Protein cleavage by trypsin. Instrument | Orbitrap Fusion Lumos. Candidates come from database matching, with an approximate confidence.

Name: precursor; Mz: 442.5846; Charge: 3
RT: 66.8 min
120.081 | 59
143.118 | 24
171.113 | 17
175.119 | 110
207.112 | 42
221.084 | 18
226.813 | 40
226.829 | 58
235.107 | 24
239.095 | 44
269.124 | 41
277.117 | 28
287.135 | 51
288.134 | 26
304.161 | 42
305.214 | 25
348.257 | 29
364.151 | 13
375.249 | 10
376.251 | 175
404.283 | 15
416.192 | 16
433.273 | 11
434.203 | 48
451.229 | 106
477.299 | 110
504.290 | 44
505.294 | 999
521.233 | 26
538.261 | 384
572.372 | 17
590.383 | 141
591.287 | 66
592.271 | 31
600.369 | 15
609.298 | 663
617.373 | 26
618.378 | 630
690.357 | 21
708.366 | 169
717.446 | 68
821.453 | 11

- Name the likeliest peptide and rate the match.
  1. [TMTpro]-AEIVASFER, probability 99%

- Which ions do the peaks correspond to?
  175.119,y1
304.161,y2
451.229,y3
538.261,y4
609.298,y5
708.366,y6
821.453,y7
376.251,b1
505.294,b2
618.378,b3
717.446,b4
287.135,y2-NH3
434.203,y3-NH3
521.233,y4-NH3
591.287,y5-H2O
592.271,y5-NH3
690.357,y6-H2O
600.369,b3-H2O
348.257,a1
477.299,a2
590.383,a3
143.118,internal-VA-CO
171.113,internal-VA
207.112,internal-SF-CO
235.107,internal-SF
277.117,internal-FE
364.151,internal-SFE
120.081,imm(F)
305.214,whole tag

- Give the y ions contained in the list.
  y1, y2, y3, y4, y5, y6 and y7.

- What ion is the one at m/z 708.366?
  m/z 708.366 corresponds to y6, i.e. the last 6 residues (VASFER), charge 1+.

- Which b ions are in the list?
  b1, b2, b3 and b4.